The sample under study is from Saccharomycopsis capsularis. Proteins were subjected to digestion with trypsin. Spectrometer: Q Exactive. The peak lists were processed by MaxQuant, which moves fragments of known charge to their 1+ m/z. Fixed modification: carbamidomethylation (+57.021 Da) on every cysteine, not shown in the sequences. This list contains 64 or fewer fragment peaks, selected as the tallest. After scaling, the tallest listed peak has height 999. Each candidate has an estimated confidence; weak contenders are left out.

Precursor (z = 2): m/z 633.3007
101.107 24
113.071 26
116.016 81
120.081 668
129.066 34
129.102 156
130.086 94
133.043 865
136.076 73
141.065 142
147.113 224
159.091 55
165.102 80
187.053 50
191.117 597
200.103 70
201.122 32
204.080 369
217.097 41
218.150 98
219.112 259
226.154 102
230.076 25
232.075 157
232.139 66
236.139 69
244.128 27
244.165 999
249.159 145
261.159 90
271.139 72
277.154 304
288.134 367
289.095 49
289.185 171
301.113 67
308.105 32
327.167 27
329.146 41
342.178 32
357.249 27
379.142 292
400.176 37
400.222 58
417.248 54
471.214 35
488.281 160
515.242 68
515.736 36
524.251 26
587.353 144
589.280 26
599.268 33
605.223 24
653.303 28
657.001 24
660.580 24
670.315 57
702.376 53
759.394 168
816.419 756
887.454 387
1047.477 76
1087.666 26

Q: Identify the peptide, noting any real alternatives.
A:
  AFCAGGDVAQAAK	very high

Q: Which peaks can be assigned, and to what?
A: 133.043 = Imm-C(cam), 816.419 = y9+, 120.081 = Imm-F, 191.117 = a2+, 887.454 = y10+, 204.080 = CA-CO internal, 379.142 = b3+, 219.112 = b2+, 147.113 = y1+, 289.185 = y3+, 759.394 = y8+, 488.281 = y5+, 232.075 = CA internal, 129.102 = y1-H2O+, 587.353 = y6+, 218.150 = y2+, 130.086 = y1-NH3+, 1047.477 = y11+, 271.139 = AQA internal, 200.103 = AQ internal, 515.242 = y11-H2O++, 301.113 = AGGD internal, 400.222 = y4-NH3+, 417.248 = y4+, 702.376 = y7+, 289.095 = CAG internal, 329.146 = GGDV internal, 515.736 = y11-NH3++, 129.066 = AG internal, 342.178 = AQAA internal, 201.122 = y2-NH3+, 308.105 = FC internal, 524.251 = y11++, 230.076 = GGD internal, 101.107 = Imm-K

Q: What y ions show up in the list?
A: y1, y2, y3, y4, y5, y6, y7, y8, y9, y10 and y11.

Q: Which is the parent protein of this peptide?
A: 3-hydroxyisobutyryl-CoA hydrolase (DASC09_030900, A0AAV5QN58, Saccharomycopsis crataegensis), residues 94 to 106.